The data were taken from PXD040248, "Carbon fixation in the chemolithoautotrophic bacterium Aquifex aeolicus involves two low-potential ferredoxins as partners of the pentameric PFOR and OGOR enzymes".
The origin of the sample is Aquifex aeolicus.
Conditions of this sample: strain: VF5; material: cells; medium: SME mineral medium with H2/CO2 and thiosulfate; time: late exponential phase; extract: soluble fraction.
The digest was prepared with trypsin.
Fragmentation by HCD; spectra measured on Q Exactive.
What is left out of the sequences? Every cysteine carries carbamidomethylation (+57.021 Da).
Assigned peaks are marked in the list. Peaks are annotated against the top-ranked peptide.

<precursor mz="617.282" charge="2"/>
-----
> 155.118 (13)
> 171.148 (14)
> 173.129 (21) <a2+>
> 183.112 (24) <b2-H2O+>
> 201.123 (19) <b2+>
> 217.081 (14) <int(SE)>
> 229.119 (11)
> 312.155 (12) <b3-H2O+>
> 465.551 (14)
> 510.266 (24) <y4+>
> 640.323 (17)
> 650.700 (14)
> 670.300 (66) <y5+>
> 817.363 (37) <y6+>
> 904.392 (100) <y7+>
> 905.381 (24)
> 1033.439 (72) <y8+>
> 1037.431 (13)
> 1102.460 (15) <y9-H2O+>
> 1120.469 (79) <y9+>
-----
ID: LSESFCSTFR
Confidence: 0.99
PTMs: only the fixed ones
Bonds covered: 6 of 9
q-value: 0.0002
Taxon: Aquifex aeolicus